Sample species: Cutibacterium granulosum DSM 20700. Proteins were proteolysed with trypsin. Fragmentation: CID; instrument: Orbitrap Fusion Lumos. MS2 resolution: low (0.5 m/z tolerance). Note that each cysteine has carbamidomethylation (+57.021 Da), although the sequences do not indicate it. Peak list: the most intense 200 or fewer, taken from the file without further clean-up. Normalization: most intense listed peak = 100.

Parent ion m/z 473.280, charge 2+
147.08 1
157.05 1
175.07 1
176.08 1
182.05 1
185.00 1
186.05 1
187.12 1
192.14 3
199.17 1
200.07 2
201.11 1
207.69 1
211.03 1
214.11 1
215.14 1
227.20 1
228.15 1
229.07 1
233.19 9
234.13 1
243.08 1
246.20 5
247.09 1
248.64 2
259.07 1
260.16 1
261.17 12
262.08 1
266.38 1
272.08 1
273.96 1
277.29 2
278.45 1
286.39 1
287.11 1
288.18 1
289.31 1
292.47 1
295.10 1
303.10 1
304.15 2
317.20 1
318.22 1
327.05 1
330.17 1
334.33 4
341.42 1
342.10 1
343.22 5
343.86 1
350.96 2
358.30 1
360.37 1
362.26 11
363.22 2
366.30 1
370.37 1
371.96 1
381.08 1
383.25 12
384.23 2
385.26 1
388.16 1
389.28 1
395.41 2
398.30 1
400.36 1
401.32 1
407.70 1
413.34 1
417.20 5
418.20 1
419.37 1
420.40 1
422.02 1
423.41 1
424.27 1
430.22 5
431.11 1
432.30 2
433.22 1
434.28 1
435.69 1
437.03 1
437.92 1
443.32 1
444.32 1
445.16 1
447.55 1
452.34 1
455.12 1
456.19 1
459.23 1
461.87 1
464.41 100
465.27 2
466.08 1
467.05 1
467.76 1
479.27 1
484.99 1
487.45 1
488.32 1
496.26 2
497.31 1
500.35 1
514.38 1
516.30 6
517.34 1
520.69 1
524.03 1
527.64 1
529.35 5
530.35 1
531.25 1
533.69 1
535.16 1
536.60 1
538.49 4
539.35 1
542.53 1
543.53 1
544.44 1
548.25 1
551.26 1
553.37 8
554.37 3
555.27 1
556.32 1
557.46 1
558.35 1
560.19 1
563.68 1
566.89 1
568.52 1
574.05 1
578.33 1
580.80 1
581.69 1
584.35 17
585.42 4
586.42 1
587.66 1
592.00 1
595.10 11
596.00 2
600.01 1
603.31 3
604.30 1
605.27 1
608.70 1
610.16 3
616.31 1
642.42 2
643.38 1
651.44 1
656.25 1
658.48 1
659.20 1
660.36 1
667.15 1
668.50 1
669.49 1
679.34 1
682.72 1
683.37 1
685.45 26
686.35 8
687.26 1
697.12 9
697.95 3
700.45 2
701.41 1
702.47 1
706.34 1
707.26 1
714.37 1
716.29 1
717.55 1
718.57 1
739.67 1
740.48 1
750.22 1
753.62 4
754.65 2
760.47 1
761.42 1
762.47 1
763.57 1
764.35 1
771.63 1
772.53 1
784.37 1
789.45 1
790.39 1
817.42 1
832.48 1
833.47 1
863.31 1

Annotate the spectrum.
246.20 y2, 343.22 y3, 417.20 b4, 418.20 b4 M+1, 430.22 y4, 431.11 y4 M+1, 464.41 prec-18^2, 516.30 b5, 517.34 b5 M+1, 529.35 y5, 530.35 y5 M+1, 603.31 b6, 604.30 b6 M+1

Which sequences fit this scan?
GVFIVSPAR, very strong

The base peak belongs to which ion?
m/z 464.41 corresponds to prec-18^2, i.e. the whole peptide after loss of water.

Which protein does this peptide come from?
Pyrroline-5-carboxylate reductase (proC, A0A9X5R1T4), residues 130 to 138.

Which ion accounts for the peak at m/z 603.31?
m/z 603.31 is due to b6, that is, the first 6 residues (GVFIVS), charge 1+.

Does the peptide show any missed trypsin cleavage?
Zero missed sites.